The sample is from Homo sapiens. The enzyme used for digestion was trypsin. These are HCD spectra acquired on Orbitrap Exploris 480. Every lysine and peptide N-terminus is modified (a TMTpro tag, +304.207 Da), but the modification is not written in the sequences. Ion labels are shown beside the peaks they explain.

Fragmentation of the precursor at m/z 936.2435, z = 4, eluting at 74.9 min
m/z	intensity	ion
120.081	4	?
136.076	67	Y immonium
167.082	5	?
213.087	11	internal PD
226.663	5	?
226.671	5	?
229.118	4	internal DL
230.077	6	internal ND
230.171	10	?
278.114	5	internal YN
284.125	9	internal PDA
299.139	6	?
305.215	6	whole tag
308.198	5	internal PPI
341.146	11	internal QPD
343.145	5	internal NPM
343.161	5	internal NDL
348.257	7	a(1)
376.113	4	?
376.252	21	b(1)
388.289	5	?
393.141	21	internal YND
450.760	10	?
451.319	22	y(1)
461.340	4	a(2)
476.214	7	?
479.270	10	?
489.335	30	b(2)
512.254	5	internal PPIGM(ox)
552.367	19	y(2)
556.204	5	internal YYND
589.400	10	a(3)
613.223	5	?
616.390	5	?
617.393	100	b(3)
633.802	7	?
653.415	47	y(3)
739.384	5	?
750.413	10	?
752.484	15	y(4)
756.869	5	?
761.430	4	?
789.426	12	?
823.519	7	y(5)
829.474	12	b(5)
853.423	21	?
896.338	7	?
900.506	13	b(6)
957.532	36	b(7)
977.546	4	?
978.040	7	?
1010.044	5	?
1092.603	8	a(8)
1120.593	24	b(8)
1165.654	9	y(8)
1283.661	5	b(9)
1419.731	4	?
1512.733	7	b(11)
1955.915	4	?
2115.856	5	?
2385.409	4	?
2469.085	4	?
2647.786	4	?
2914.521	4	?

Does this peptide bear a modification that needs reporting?
Yes. Reportable: oxidation on M18.

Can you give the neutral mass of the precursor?
The calculation (m/z − 1.00728) × 4 returns 3740.945 Da.

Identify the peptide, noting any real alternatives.
AIQPDAGYYNDLVPPIGM(ox)LNNPMNAVTTK
Est. probability: 90%
Could also be: AIQPDAGYYNDLVPPIGMLNNPM(ox)NAVTTK (5%)
The doubt is over which residue is modified.

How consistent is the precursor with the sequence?
The mass error is +1.2 ppm, as the calculated m/z is 936.2424.